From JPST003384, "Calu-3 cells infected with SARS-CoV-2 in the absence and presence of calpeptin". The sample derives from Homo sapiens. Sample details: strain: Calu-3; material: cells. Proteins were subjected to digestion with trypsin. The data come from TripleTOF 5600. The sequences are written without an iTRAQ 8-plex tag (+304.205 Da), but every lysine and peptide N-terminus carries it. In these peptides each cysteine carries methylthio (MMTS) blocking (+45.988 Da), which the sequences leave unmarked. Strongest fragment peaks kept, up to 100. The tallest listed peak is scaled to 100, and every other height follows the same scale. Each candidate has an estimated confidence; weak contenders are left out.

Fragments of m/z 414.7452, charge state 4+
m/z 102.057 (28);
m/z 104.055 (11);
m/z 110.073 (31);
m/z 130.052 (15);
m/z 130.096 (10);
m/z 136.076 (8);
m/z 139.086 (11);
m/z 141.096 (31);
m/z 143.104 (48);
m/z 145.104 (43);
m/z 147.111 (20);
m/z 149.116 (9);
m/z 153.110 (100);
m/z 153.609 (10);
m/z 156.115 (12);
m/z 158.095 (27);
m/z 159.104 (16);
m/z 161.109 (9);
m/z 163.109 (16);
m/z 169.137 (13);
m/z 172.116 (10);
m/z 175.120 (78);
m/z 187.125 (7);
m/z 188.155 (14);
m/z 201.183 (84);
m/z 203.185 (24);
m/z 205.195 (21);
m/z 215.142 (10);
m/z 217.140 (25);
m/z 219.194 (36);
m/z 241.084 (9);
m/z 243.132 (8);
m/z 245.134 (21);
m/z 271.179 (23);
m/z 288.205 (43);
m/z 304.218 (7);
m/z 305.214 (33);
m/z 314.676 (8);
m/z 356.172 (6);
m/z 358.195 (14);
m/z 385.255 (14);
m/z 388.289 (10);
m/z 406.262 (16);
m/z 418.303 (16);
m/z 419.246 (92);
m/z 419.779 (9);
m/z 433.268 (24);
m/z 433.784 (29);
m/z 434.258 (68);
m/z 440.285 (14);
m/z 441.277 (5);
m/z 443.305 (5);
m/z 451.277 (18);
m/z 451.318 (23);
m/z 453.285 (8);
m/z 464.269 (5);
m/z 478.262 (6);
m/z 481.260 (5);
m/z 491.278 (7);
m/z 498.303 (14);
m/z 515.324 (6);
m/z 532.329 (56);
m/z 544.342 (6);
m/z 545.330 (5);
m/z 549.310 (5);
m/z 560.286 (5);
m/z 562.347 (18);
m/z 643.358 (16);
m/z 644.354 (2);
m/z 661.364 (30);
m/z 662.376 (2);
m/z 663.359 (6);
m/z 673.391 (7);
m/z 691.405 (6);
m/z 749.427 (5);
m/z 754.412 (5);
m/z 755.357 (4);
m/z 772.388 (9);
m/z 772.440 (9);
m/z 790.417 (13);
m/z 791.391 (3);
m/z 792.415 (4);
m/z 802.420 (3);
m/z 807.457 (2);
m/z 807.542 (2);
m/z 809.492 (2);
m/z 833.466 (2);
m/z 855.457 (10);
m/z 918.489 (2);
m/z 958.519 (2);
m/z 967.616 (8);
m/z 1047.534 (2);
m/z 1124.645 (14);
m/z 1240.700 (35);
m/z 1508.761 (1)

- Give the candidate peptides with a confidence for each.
  EKEELMLR [99%]

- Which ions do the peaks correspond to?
  E immonium 102.057
M immonium 104.055
y1-NH3 158.095
y1 175.120
y2-NH3 271.179
y2 288.205
whole tag 305.214
a1 406.262
y3 419.246
b2(2+) 433.784
b1 434.258
b3(2+) 498.303
y4 532.329
y5-H2O 643.358
y5-NH3 644.354
y6 790.417
a3 967.616
b4 1124.645

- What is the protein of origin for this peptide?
  Ezrin (EZR, P15311), residues 343 to 350.